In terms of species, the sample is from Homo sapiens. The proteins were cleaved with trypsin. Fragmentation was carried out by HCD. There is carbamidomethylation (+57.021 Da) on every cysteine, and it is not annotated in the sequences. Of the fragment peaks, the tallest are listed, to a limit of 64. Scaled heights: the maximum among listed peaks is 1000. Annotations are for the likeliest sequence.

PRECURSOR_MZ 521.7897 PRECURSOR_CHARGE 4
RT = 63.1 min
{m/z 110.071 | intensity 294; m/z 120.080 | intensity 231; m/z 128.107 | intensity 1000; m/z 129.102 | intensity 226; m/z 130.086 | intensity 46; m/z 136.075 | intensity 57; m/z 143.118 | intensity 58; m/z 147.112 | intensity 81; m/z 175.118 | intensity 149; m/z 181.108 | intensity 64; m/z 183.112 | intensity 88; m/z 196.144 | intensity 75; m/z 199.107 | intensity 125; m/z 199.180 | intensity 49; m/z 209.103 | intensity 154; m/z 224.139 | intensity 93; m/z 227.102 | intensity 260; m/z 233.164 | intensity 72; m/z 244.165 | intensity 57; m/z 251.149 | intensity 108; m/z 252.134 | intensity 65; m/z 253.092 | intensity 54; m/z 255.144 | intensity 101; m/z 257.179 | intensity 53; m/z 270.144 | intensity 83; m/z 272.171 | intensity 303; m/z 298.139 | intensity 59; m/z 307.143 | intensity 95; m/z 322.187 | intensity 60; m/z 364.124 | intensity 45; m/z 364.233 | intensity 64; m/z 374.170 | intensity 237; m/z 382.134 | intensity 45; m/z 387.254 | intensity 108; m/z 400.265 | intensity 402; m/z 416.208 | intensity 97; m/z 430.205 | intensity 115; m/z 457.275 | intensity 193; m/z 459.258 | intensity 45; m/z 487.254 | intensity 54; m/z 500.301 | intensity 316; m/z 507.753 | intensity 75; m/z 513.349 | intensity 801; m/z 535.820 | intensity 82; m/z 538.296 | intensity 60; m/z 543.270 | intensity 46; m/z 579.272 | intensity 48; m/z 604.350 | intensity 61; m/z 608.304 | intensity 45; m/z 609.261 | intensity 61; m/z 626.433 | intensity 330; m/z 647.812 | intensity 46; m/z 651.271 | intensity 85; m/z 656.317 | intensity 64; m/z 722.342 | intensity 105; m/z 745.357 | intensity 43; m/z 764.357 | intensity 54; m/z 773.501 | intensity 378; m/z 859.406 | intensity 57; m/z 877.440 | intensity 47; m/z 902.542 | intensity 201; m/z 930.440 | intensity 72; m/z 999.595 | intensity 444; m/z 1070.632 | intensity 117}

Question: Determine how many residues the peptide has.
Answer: 17 residues.

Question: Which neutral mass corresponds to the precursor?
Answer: First m/z − 1.00728, then × 4: 2083.130 Da.

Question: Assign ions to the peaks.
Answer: [(110.07, "immonium H"), (120.08, "immonium F"), (128.11, "a1"), (175.12, "y1"), (181.11, "internal HA-CO"), (199.11, "internal PE-CO"), (209.10, "internal HA"), (227.10, "internal PE"), (251.15, "internal HL"), (252.13, "b2-H2O"), (253.09, "internal DH"), (255.14, "y2-NH3"), (257.18, "y4++"), (270.14, "b2"), (272.17, "y2"), (298.14, "internal APE"), (322.19, "internal LHA"), (364.12, "internal EDH-H2O"), (364.23, "internal HLL"), (374.17, "b6-NH3++"), (382.13, "internal EDH"), (387.25, "y6++"), (400.27, "y3"), (487.25, "internal PEFI"), (500.30, "y8++"), (507.75, "b8++"), (513.35, "y4"), (535.82, "y9++"), (543.27, "b9++"), (604.35, "y10++"), (626.43, "y5"), (651.27, "b5"), (656.32, "b11++"), (764.36, "b6"), (773.50, "y6"), (877.44, "b7"), (902.54, "y7"), (999.60, "y8"), (1070.63, "y9")]

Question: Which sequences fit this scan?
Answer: [Acetyl]-LNEDHLLHAPEFIIKPR - 0.99

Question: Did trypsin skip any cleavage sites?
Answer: There are none.

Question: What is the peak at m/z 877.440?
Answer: mz=877.440; ion=b7; description=the first 7 residues (LNEDHLL), charge 1+